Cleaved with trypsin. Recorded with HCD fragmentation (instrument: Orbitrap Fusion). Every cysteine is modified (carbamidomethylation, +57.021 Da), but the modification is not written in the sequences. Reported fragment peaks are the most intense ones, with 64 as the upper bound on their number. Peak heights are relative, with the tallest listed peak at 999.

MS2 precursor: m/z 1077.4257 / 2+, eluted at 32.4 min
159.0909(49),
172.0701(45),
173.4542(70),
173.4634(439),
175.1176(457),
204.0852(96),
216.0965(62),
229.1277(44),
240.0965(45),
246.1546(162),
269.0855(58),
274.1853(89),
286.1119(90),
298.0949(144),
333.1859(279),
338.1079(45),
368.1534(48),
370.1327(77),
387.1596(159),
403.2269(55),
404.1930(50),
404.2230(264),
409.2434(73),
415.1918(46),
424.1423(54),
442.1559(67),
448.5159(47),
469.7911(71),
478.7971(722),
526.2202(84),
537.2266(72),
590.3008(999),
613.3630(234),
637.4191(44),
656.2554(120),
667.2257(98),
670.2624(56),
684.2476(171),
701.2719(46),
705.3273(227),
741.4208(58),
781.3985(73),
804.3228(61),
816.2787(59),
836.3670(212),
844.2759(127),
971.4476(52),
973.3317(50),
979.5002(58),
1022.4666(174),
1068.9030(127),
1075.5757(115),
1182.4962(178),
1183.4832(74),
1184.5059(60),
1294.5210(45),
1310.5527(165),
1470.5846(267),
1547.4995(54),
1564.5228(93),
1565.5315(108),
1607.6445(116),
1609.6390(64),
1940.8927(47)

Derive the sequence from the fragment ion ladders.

The neutral mass is 2152.837 Da for the 2+ precursor at m/z 1077.4257.

y series | from C-terminus | start H2O + H+ (19.018):
y1 175.1176: +156.0998 = R
y2 246.1546: +71.0370 = A
y3 333.1859: +87.0313 = S
y4 404.2230: +71.0371 = A
y5 590.3008: +186.0778 = W
y6 705.3273: +115.0265 = D
y7 836.3670: +131.0397 = M
y9 1022.4666: +186.0996 = a gap consistent with S + V
y10 1182.4962: +160.0296 = C(+57.02)
y11 1310.5527: +128.0565 = Q
y12 1470.5846: +160.0319 = C(+57.02)
y13 1607.6445: +137.0599 = H
Remainder from the last y ion to MH+: 546.20 = a gap that this step does not resolve

Here is the b series, read from the N-terminus and starting from a proton (1.007):
b2 172.0701: +171.0628 = a gap consistent with G + N
b3 286.1119: +114.0418 = N
b4 387.1596: +101.0477 = T
b6 684.2476: +297.0880 = a gap consistent with C(+57.02) + H
b7 844.2759: +160.0283 = C(+57.02)
b? 1564.5228: +720.2469 = a gap that this step does not resolve

The complement of y 1607.6445 lies 160.05 from b 387.1596: C(+57.02)

So far the sequence reads <171.0628>NTCHCQC<186.0996>MDWASAR, with masses in place of the unread parts.

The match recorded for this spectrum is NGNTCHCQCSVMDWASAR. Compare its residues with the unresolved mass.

171.0628 = NG (calculated 171.064)
186.0996 = SV (calculated 186.100)
Whole peptide: calculated 2152.830 Da, measured 2152.837.

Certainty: 99%
What each peak is:
ion	m/z
imm W	159.0909
b2	172.0701
y1	175.1176
int(NT)	216.0965
y2-NH3	229.1277
y2	246.1546
b3-NH3	269.0855
b3	286.1119
int(CH)	298.0949
y3	333.1859
b4-NH3	370.1327
b4	387.1596
y4	404.2230
y5	590.3008
a6	656.2554
b6-NH3	667.2257
b6	684.2476
y6	705.3273
y13(2+)	804.3228
a7	816.2787
y7	836.3670
b7	844.2759
y9	1022.4666
prec-NH3(2+)	1068.9030
y10	1182.4962
y11	1310.5527
y12	1470.5846
b13-NH3	1547.4995
b13	1564.5228
b13 13C	1565.5315
y13	1607.6445